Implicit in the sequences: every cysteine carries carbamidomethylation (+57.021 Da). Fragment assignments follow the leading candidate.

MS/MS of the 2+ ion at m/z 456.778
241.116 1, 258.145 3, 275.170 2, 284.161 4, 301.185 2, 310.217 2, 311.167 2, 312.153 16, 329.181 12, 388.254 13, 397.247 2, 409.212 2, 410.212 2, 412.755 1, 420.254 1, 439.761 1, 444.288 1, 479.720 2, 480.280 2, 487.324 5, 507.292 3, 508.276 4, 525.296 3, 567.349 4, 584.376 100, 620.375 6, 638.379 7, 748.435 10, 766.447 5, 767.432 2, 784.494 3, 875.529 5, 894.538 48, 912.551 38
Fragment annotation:
258.145,y2-NH3+
275.170,y2+
301.185,a2+
311.167,b2-H2O+
312.153,b2-NH3+
329.181,b2+
388.254,y3+
397.247,int. K[+72.0211]PV
409.212,b3-NH3+
487.324,y4+
507.292,b4-H2O+
508.276,b4-NH3+
525.296,b4+
567.349,y5-NH3+
584.376,y5+
620.375,b5-H2O+
638.379,b5+
748.435,b6-H2O+
766.447,b6+
784.494,y6+
912.551,prec+
Sequence: QK[+72.0211]PVLQK [75%]

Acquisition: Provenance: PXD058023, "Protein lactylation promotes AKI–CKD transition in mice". The sample was prepared from Mus musculus. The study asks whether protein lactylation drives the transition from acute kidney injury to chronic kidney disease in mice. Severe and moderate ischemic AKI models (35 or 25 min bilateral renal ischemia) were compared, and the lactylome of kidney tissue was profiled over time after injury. The proteins had been digested by trypsin. Acquisition instrument: timsTOF Pro. Fragment m/z values are singly charged equivalents where a charge could be assigned, and as recorded otherwise.